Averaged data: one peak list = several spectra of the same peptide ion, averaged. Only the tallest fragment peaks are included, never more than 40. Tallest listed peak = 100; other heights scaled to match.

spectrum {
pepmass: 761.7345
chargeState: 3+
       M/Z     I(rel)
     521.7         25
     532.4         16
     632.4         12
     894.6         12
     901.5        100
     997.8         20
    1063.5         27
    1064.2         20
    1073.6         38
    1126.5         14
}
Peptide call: [TMT6plex]-ARPDAGGGLDAATVAAQELDR
Confidence in the match: 60%
Runners-up: nothing close
Fragment matches:
532.4 → y4+
632.4 → b12-H2O++
894.6 → b8-NH3+
901.5 → y8+
997.8 → b19++
1073.6 → y10+
1126.5 → y11-H2O+

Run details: This one is from Zea mays. Precursor fragmentation: CID. Fragment tolerance: 0.5 m/z.